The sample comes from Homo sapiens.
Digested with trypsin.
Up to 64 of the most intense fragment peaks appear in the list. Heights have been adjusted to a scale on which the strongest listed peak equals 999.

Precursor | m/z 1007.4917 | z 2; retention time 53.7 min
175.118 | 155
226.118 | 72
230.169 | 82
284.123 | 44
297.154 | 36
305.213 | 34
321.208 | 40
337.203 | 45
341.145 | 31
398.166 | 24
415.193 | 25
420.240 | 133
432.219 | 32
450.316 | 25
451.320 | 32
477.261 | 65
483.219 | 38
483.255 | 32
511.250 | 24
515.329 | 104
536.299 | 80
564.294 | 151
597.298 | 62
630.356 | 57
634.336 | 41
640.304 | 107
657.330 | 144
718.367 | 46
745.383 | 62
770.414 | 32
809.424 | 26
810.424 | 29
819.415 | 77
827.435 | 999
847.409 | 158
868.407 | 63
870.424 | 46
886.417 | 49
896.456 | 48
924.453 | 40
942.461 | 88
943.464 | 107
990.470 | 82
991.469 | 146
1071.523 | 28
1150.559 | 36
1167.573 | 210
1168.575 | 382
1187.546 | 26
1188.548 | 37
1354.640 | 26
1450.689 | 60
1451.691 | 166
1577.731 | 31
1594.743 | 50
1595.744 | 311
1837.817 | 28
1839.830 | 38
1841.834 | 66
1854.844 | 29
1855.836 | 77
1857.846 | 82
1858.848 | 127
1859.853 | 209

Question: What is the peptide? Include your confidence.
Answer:
* [+304.2071]-DGSPGEPGAN[+0.9840]GLPGAAGER (firm)

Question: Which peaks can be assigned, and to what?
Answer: y1 (175.12); PGA internal (226.12); PGE internal (284.12); PGAA internal (297.15); tag ion (305.21); GEPG internal (341.15); PGAN[+0.9840]G internal (398.17); y4-NH3 (415.19); b1 (420.24); y4 (432.22); b2 (477.26); PGAAGE internal (483.22); PGAN[+0.9840]GL internal (511.25); a3 (536.30); b3 (564.29); y7-NH3 (640.30); y7 (657.33); b5 (718.37); y8 (770.41); y9-H2O (809.42); a6 (819.42); y9 (827.44); b6 (847.41); y10-H2O (924.45); y10 (942.46); y13 (1167.57); b10 (1187.55); b10 iso1 (1188.55); y16 (1450.69); y18 (1594.74)

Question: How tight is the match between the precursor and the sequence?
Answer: The theoretical value, m/z 1007.4935, yields a relative error of -1.8 ppm.

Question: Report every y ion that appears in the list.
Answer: y1, y4, y7, y8, y9, y10, y13, y16 and y18.

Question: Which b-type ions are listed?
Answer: b1, b2, b3, b5, b6 and b10.

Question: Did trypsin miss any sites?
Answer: Zero.